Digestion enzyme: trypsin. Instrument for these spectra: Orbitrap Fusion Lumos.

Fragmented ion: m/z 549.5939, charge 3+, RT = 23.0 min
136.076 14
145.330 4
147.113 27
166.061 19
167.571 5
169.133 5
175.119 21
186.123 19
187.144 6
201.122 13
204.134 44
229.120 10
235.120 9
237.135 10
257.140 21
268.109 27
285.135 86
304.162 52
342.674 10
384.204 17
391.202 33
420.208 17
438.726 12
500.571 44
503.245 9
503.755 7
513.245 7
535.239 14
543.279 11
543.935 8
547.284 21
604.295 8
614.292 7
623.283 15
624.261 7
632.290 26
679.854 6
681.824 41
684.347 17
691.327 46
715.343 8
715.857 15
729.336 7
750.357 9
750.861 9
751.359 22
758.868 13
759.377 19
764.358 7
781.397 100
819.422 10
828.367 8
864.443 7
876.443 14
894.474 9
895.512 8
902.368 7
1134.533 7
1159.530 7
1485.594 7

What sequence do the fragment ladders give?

For precursor m/z 549.5939 and charge 3+: neutral mass 1645.760 Da.

y ions read from the C-terminal end; the starting point is water plus a proton (19.018):
y1 147.113: +128.095 = K
y2 204.134: +57.021 = G
y4 420.208: +216.074 = maybe D + T, or E + S; order not shown
y5 535.239: +115.031 = D
y? 691.327: +156.088 = maybe R, or G + V; order not shown
y? 819.422: +128.095 = K
y? 876.443: +57.021 = G
y? 1134.533: +258.090 = maybe E + E
From the last y ion to the whole peptide (MH+): 512.23 = residues not identified by this step

From a start of one proton (1.007), the b ions read from the N-terminal end:
b2 285.135: +284.128 = maybe F + H; order not shown
b3 384.204: +99.069 = V
b4 513.245: +129.041 = E
b? 828.367: +315.122 = maybe E + W; order not shown

From these steps alone: <gap 284.128>VE<gap 258.090>GK<gap 156.088>D<gap 216.074>GK.

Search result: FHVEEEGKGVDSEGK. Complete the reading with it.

- FH: calculated 284.127, observed 284.128
- EE: calculated 258.085, observed 258.090
- GV: calculated 156.090, observed 156.088
- SE: calculated 216.075, observed 216.074
Peptide mass: 1645.758 Da (calculated).

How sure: 99%
Ion assignments:
y1: 147.113
y2: 204.134
y4: 420.208
y5: 535.239
y7: 691.327
y8: 819.422
y9: 876.443
y9++: 438.726
y10++: 503.245
y11: 1134.533
y12++: 632.290
y13++: 681.824
y14++: 750.357
y14+++: 500.571
b2: 285.135
b3: 384.204
b4: 513.245
b7: 828.367
b11++: 614.292
y2-H2O: 186.123
y12-H2O++: 623.283
a2: 257.140
internal VE-CO: 201.122
internal VE: 229.120
internal HV: 237.135
y14++ M+1: 750.861